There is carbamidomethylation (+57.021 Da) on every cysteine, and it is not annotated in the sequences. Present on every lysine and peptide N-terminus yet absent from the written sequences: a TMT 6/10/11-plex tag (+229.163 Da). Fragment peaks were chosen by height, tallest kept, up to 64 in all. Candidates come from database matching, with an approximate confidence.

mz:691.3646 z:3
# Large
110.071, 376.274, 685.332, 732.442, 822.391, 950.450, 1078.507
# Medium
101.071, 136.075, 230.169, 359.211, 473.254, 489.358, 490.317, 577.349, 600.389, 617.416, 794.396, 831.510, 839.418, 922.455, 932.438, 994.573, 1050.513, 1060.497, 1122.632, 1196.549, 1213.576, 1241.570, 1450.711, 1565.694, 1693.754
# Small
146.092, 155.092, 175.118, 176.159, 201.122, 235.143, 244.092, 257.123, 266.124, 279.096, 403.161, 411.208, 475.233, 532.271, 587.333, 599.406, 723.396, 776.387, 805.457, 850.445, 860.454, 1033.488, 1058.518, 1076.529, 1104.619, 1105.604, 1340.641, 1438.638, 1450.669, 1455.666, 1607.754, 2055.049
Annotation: 376.274 = y1 +K, 489.358 = y2 +L, 617.416 = y3 +Q, 732.442 = y4 +D, 831.510 = y5 +V, 994.573 = y6 +Y, 1122.632 = y7 +Q, 359.211 = b1 +E, 473.254 = b2 +N, 685.332 = b4 +PD, 822.391 = b5 +H, 950.450 = b6 +Q, 1078.507 = b7 +Q, 1241.570 = b8 +Y, 1340.641 = b9 +V, 1455.666 = b10 +D, 599.406 = y3-H2O, 600.389 = y3-NH3, 1104.619 = y7-H2O, 1105.604 = y7-NH3, 932.438 = b6-H2O, 1060.497 = b7-H2O, 1438.638 = b10-NH3, 794.396 = a5, 922.455 = a6, 1050.513 = a7, 1213.576 = a8, 244.092 = int DQ, 257.123 = int QQ, 266.124 = int HQ, 101.071 = Imm-Q, 110.071 = Imm-H, 136.075 = Imm-Y, 230.169 = cleaved tag
Peptide candidates:
1. ENPDHQQYVDQLK, probability 0.99
PTMs: only the fixed ones; Elemental formula: C85[13C]8H144N22[15N]2O29; Monoisotopic mass: 2071.0740 Da; Intensity explained: 78%; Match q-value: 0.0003; Protein's organism: Nematostella vectensis; Residues the ladder does not order: P3-D4

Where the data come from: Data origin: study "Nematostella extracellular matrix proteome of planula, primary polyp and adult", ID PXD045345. The sample analysed here came from Nematostella vectensis. Conditions of this sample: material: decellularized mesoglea (extracellular matrix). The enzyme used for digestion was trypsin. Instrument: Q Exactive.